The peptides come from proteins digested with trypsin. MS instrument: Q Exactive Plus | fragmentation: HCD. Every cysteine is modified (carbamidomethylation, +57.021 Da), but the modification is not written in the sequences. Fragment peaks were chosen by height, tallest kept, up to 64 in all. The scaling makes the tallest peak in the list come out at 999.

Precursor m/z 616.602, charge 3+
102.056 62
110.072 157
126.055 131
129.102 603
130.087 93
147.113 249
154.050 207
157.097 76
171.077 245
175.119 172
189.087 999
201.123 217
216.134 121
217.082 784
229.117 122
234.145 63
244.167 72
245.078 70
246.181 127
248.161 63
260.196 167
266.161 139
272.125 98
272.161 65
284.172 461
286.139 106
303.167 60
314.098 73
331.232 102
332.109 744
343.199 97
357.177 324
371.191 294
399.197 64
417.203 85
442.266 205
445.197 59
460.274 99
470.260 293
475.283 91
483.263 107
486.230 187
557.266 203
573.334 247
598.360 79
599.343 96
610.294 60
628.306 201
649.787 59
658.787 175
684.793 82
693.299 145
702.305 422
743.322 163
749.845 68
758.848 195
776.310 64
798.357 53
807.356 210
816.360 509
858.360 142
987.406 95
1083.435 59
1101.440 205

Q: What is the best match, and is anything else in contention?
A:
* SEDLSSKNEDDAASDHK | 0.99

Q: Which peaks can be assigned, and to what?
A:
- imm(E), 102.056
- imm(H), 110.072
- y1-18, 129.102
- y1-17, 130.087
- y1, 147.113
- a2, 189.087
- internal-LS, 201.123
- internal-SK, 216.134
- b2, 217.082
- internal-DL, 229.117
- internal-ED, 245.078
- y2-18, 266.161
- y2, 284.172
- internal-SSK, 303.167
- b3-18, 314.098
- b3, 332.109
- y3, 399.197
- b4, 445.197
- y4, 486.230
- y5, 557.266
- y6-18, 610.294
- y6, 628.306
- y12-18^2, 649.787
- y12^2, 658.787
- y13-18^2, 693.299
- y13^2, 702.305
- y7, 743.322
- y14-18^2, 749.845
- y14^2, 758.848
- y15-18^2, 807.356
- y15^2, 816.360
- y8, 858.360
- y9, 987.406
- y10-18, 1083.435
- y10, 1101.440

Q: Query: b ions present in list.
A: b2, b3 and b4.

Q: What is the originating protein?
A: RRM domain-containing protein (AXG93_1593s1700, A0A176WNL9), residues 490 to 506; it is shared, with other genes numbering 1.

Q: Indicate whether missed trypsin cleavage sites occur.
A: Yes, 1; the enzyme did not cut after K7.